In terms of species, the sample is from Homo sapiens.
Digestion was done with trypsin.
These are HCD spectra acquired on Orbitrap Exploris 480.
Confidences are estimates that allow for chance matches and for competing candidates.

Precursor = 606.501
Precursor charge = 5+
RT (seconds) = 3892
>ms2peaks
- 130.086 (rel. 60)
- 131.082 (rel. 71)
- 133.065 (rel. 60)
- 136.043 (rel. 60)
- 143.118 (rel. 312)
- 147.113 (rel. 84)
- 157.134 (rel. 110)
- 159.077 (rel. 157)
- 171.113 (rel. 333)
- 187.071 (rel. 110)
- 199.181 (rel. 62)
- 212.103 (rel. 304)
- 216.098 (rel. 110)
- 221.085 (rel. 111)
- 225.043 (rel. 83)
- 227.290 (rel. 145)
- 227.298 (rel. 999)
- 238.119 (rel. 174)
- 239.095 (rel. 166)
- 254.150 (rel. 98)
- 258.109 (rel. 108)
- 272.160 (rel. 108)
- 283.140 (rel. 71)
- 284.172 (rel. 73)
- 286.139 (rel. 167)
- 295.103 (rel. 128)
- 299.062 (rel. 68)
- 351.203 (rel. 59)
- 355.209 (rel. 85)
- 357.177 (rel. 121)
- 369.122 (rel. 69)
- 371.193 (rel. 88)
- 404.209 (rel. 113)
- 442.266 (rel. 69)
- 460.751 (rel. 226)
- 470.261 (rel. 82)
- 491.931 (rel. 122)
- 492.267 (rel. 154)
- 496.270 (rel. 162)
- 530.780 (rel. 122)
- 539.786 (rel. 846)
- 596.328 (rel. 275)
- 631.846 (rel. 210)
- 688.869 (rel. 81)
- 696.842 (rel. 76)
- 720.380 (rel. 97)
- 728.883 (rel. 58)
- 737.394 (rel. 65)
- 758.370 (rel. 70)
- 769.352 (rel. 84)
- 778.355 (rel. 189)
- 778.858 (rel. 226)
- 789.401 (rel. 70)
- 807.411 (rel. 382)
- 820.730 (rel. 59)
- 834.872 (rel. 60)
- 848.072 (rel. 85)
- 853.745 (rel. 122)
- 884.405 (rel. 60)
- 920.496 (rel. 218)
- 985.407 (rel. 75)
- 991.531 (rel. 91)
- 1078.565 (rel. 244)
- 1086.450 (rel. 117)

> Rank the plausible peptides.
#1 VADALTNAVAHVDDM(diox)PNALSALSDLHAHK (fairly high)

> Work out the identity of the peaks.
y1-NH3 (130.086), int. SA-CO (131.082), a2 (143.118), y1 (147.113), int. SA (159.077), b2 (171.113), int. AD (187.071), int. PN (212.103), int. TN (216.098), int. ALS-H2O (254.150), int. ADA (258.109), int. ALS (272.160), int. PNA (283.140), y2 (284.172), b3 (286.139), y3 (355.209), b4 (357.177), int. ADAL (371.193), y7++ (404.209), a5 (442.266), y8++ (460.751), b5 (470.261), y14+++ (491.931), y4 (492.267), y9++ (496.270), y10-H2O++ (530.780), y10++ (539.786), y11++ (596.328), y12++ (631.846), y13++ (688.869), b14++ (696.842), y6 (720.380), y14-NH3++ (728.883), y14++ (737.394), y21+++ (758.370), b15-H2O++ (769.352), b15++ (778.355), b15++ isotope (778.858), y7-H2O (789.401), y7 (807.411), y24+++ (853.745), y8 (920.496), y9 (991.531), y10 (1078.565)

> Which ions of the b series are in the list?
b2, b3, b4, b5, b14 and b15.

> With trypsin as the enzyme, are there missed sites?
No.

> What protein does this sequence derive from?
Hemoglobin subunit alpha (HBA1, P69905), residues 63 to 91.